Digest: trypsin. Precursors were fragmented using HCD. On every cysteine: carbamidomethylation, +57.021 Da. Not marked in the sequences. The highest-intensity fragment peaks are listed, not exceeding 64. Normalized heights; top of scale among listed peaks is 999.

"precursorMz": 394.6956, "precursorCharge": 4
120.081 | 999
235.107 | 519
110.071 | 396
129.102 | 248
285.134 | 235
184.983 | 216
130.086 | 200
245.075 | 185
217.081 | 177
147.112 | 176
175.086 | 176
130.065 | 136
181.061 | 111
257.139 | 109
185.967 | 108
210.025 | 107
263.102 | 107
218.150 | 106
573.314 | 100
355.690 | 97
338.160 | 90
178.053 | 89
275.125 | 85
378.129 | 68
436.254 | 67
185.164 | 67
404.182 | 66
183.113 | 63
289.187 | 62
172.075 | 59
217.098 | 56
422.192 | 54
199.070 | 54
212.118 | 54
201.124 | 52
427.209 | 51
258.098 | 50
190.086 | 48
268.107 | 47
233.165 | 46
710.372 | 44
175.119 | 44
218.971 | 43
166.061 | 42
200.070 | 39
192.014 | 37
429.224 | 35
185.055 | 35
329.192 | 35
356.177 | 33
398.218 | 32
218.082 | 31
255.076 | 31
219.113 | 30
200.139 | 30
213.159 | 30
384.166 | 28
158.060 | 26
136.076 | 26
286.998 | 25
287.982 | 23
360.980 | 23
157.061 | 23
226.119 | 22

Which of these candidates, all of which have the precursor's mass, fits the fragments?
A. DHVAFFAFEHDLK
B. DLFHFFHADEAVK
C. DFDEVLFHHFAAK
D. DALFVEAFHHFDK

C = DFDEVLFHHFAAK. The b and y ions that match come to 1 for A, 1 for B, 10 for C and 1 for D.

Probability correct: 0.99
Annotation:
Imm-H	110.071
Imm-F	120.081
y1-H2O	129.102
y1-NH3	130.086
y1	147.112
VL-CO internal	185.164
y2-H2O	200.139
y2-NH3	201.124
VL internal	213.159
DE-CO internal	217.081
y2	218.150
FA internal	219.113
a2	235.107
DE internal	245.075
FH-CO internal	257.139
b2	263.102
HH internal	275.125
FH internal	285.134
y3	289.187
y6++	355.690
b3	378.129
LFH internal	398.218
FHH internal	422.192
HFAA internal	427.209
y7++	429.224
y4	436.254
y5	573.314
y6	710.372